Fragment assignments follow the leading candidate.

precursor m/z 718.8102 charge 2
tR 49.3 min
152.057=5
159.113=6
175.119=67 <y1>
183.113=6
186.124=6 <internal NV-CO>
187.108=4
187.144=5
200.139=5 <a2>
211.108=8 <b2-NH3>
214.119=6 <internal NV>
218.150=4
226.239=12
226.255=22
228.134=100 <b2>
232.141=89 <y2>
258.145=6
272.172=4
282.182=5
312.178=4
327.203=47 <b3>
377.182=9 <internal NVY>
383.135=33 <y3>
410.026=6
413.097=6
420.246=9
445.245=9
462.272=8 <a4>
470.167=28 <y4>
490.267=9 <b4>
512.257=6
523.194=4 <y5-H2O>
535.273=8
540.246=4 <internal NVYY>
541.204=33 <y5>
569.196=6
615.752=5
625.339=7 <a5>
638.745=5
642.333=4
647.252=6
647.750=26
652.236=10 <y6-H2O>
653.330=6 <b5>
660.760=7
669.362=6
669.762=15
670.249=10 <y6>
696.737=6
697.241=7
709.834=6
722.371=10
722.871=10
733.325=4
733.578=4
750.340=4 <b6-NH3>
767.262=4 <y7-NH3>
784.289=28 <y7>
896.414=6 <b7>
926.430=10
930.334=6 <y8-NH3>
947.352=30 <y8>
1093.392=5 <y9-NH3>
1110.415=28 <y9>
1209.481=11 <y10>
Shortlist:
#1 INVYYNEASC(+47.98)GR (confidence 90%)
PTMs: trioxidation on C10
Formula: C59H89N17O23S
Measured neutral mass: 1435.606 Da

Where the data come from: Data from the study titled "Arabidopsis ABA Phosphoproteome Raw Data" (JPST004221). Source organism: Arabidopsis thaliana. The sample: strain: Col-0; genotype: wild type; material: shoot; treatment: abscisic acid (ABA); dose: 50 µM; time: 90 min; extract: phosphopeptide enrichment (HAMMOC). Cleaved with trypsin. Acquisition: HCD on Q Exactive.